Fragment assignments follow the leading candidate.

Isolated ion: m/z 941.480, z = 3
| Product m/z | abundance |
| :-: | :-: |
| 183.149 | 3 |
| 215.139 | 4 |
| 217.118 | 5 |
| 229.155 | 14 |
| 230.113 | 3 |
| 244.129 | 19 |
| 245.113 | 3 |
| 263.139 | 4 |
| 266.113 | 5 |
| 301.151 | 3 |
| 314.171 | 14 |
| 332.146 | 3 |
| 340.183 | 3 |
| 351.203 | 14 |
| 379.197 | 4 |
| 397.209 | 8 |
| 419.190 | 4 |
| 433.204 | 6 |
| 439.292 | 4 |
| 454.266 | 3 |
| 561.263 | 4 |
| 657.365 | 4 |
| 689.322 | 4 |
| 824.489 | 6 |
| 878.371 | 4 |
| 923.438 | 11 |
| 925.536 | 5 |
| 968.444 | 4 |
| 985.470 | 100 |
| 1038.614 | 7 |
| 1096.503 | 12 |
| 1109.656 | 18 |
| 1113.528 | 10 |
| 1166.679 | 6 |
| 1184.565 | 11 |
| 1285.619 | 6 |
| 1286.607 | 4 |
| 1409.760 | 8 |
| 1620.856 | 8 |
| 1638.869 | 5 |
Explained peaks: int(TL) at 215.139, int(QT) at 230.113, y2-18 at 244.129, y2-17 at 245.113, int(AQT) at 301.151, int(AEL) at 314.171, int(PVAE) at 397.209, y4 at 433.204, b9-18^2 at 454.266, y5 at 561.263, y6 at 689.322, b8 at 824.489, b9 at 925.536, y9-17 at 968.444, y9 at 985.470, b10 at 1038.614, y10-17 at 1096.503, b11 at 1109.656, y10 at 1113.528, b12 at 1166.679, y11 at 1184.565, y12 at 1285.619, b15 at 1409.760, b17-18 at 1620.856, b17 at 1638.869
Sequence: KPVAELSVTLAGN(+0.98)GAQTAQPAQQQGNDK
P(correct): 85%
Not ruled out: -
Chemical formula: C118H196N36O44; Calculated monoisotopic mass: 2821.4206 Da; Matched intensity: 76%; Backbone bonds with an ion: 13 of 27; Protein's organism: Exaiptasia diaphana; Neutral mass: 2821.418 Da

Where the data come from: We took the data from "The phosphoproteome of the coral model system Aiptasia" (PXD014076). The sample material stems from Exaiptasia diaphana. Sample conditions: material: whole anemones; extract: TiO2 phosphopeptide enrichment after high pH fractionation. Proteolysis was carried out with trypsin. Charge deconvolution was applied to those fragments whose charge was readable.